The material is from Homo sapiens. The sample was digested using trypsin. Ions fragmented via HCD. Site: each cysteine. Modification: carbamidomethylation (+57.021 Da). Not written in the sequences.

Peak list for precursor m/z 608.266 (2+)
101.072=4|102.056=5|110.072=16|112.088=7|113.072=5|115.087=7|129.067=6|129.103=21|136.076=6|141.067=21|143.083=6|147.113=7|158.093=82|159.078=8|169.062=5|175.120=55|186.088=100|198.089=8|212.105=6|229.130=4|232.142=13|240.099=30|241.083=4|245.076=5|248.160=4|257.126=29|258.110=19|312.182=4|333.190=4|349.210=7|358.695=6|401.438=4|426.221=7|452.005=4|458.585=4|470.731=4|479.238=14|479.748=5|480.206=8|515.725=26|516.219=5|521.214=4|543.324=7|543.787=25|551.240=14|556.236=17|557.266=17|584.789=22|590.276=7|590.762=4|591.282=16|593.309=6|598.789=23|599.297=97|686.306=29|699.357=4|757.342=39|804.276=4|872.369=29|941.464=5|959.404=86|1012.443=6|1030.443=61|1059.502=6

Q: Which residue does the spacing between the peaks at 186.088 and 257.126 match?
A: A gap of 71.038 fits alanine (A), residue mass 71.037.

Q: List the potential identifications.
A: NAASDAEMNHR (prob. 99%)

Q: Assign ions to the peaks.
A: 102.056 (immonium E), 110.072 (immonium H), 112.088 (immonium R-NH3), 115.087 (AA-CO internal), 141.067 (AS-H2O internal), 143.083 (AA internal), 158.093 (a(2)+), 159.078 (AS internal), 169.062 (b(2)-NH3+), 175.120 (y(1)+), 186.088 (b(2)+), 229.130 (a(3)+), 240.099 (b(3)-NH3+), 257.126 (b(3)+), 312.182 (y(2)+), 426.221 (y(3)+), 480.206 (y(8)++), 515.725 (y(9)++), 521.214 (b(10)++), 551.240 (y(10)++), 557.266 (y(4)+), 686.306 (y(5)+), 757.342 (y(6)+), 872.369 (y(7)+), 959.404 (y(8)+), 1030.443 (y(9)+)

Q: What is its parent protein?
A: A-kinase anchor protein 13 (AKAP13, Q12802), residues 1571 to 1581.

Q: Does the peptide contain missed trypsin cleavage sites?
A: None.

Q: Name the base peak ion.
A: m/z 186.088 corresponds to b(2)+, i.e. the first 2 residues (NA), charge 1+.

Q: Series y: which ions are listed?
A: y1, y2, y3, y4, y5, y6, y7, y8, y9 and y10.